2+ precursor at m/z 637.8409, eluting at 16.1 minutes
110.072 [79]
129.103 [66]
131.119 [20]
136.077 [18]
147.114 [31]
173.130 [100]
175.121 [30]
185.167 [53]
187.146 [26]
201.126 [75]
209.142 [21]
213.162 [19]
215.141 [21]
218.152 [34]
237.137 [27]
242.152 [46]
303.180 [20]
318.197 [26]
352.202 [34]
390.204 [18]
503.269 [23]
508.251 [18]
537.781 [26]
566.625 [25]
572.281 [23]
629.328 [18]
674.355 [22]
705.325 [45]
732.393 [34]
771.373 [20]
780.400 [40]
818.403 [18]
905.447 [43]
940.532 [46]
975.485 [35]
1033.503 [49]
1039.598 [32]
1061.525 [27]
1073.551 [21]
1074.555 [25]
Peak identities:
| m/z | ion |
|---|---|
| 173.130 | a(2) |
| 201.126 | b(2) |
| 129.103 | y(1)-H2O |
| 975.485 | y(9) |
| 732.393 | y(7) |
| 218.152 | y(2) |
| 147.114 | y(1) |
| 537.781 | y(10)²⁺ |
| 1074.555 | y(10) |
| 629.328 | parent-NH3²⁺ |
Likeliest peptide: SLVDQGDKVDAK
Est. probability: 90%
Other contenders: none found
Theoretical neutral mass: 1273.6514 Da | Precursor error: +12.4 ppm | Intensity explained: 33% | Backbone bonds with an ion: 5 of 11 | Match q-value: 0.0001 | Residues the ladder does not order: S1-L2, D4-Q5, G6-D10

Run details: Digestion enzyme: trypsin. Instrument: Orbitrap Fusion (fragmentation by HCD).